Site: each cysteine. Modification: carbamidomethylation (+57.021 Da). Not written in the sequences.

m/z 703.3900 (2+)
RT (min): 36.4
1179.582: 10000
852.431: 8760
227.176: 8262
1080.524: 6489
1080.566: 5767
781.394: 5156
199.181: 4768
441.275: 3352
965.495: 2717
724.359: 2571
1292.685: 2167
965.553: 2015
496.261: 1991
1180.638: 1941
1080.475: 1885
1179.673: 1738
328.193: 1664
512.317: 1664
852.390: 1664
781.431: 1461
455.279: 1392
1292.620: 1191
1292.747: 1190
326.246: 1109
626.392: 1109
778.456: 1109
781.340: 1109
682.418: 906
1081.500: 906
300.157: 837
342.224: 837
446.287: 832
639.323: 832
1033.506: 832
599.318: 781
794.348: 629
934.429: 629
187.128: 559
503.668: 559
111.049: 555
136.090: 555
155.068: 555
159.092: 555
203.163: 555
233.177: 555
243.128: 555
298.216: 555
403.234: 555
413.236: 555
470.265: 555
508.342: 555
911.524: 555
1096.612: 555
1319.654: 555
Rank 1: ILVDIAGLDWYK
Match probability: 0.99
Mods: none
Chemical formula: C68H104N14O18
Calculated mass: 1404.7653 Da
Backbone bonds with an ion: 9 of 11
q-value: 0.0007
Stretches of unproven order: L8-D9, Y11-K12
Annotation: 496.26 [y3], 724.36 [y5], 781.39 [y6], 852.43 [y7], 965.50 [y8], 1080.52 [y9], 1179.58 [y10], 1292.69 [y11], 227.18 [b2], 326.25 [b3], 441.28 [b4], 682.42 [b7], 1096.61 [b10], 199.18 [a2], 300.16 [int(DIA)], 328.19 [int(LVD)], 159.09 [W immonium]

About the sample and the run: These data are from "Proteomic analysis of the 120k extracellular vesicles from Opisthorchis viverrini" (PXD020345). The sample derives from Opisthorchis viverrini. Sample conditions: material: 120k extracellular vesicles from adult worm excretory/secretory products; medium: RPMI 1640 with 1% glucose; extract: intravesicular cargo proteins (sonication release); fraction: gel slice 2. The protease here was trypsin. Analysis was carried out on TripleTOF 6600.